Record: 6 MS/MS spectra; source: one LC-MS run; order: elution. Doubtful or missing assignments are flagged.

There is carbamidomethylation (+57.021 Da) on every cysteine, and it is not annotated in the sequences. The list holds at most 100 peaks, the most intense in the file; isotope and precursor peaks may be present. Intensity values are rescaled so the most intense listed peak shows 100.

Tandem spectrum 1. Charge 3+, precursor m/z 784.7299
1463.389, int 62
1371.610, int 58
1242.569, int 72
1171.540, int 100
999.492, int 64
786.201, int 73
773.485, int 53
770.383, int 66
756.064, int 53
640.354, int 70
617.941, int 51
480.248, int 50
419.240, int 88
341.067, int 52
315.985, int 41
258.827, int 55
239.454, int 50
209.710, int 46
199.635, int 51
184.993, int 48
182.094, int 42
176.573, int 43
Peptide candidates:
#1 RANQVAGVSVQADGTQTSYPFR (confidence 90%)
Formula: C100H158N32O34; Explained intensity: 36%; Source protein: Ribokinase (RBKS, A0A671TPA2); Order taken from the database: R1-A6, G7-Q11, D13-G14, T15-Q16, T17-Y19, P20-R22
Assigned peaks: 419.240: y3; 640.354: b6; 770.383: y6; 999.492: y8; 1171.540: y10; 1242.569: y11

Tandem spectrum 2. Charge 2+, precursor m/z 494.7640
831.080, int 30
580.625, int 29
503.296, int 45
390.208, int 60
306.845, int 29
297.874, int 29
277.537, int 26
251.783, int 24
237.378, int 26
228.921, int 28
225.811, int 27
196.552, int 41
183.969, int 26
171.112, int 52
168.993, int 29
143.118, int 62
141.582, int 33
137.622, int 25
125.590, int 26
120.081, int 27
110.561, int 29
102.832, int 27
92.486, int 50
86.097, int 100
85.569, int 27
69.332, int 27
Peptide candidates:
#1 GLEWIGSAR (confidence 90%)
Formula: C44H69N13O13; Explained intensity: 34%; Source protein: Ig-like domain-containing protein (A0A671WRI4); Order taken from the database: G1-L2, E3-W4, G6-R9
Assigned peaks: 86.097: immonium L/I; 143.118: a2; 171.112: b2; 390.208: y4; 503.296: y5

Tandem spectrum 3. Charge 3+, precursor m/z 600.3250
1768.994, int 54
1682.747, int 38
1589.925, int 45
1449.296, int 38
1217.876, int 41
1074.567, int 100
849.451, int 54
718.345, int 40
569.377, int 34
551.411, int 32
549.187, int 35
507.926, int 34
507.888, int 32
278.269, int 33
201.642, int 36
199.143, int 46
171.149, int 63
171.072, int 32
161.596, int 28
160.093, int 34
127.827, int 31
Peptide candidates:
#1 VVAVQPMPQNVNVTFR (confidence 90%)
Formula: C80H131N23O22S; Explained intensity: 33%; Source protein: Starch-binding domain-containing protein 1 (stbd1, A0A671W389); Order taken from the database: A3-M7, P8-Q9, N10-T14, F15-R16
Assigned peaks: 161.596: y2(2+); 171.149: a2; 199.143: b2; 849.451: y7; 1074.567: y9

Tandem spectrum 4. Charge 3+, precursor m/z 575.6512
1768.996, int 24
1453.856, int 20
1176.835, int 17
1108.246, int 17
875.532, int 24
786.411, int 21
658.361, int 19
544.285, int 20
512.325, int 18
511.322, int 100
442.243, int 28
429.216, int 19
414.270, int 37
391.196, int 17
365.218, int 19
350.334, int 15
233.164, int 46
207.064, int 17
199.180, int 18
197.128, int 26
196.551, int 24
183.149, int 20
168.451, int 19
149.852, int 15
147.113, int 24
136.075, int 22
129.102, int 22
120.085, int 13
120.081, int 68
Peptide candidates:
#1 LFSSHLTPALM(+15.99)PPGLK (confidence 90%)
Formula: C80H129N19O21S; Explained intensity: 59%; Source protein: Sulfotransferase (LOC115575714, A0A671Z0Z8); Order taken from the database: L1-T7, A9-L10, P13-L15
Assigned peaks: 120.081: immonium F; 129.102: y1-H2O; 147.113: y1; 233.164: a2; 365.218: internal PPGL; 414.270: y4; 429.216: internal PALM(+15.99); 442.243: b8(2+); 511.322: y5; 512.325: y5 isotope; 658.361: y6; 786.411: b7; 875.532: y9-CH4SO

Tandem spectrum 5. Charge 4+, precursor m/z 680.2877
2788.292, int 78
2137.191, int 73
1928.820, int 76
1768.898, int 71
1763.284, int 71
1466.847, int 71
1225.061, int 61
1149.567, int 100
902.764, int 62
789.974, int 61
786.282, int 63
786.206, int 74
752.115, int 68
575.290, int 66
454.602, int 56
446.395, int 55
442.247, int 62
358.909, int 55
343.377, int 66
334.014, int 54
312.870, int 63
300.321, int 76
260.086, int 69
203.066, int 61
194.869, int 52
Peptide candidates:
#1 SDGMYDPMEYENHPELYTSHFR (confidence 60%)
Assigned peaks: 203.066: b2; 260.086: b3; 575.290: y9(2+); 1149.567: y9

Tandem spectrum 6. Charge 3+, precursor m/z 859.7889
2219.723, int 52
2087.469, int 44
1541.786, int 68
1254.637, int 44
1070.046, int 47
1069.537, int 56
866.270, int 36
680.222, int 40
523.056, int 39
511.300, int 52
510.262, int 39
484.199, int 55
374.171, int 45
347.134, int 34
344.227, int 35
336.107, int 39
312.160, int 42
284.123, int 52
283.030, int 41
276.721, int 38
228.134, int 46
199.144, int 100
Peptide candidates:
#1 VVLGAPDEAALSSLSENLTQAGVAHK (confidence 60%)
Assigned peaks: 199.144: b2; 228.134: internal AGV; 284.123: internal APD; 484.199: internal PDEAA; 511.300: y5; 1069.537: y21(2+); 1070.046: y21(2+) isotope; 1254.637: y12; 1541.786: y15

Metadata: Sample source (organism): Sparus aurata. Sample conditions: material: liver; trial: overcrowding; time: 54 days. Proteins were digested with trypsin. Analysis was carried out on Q Exactive.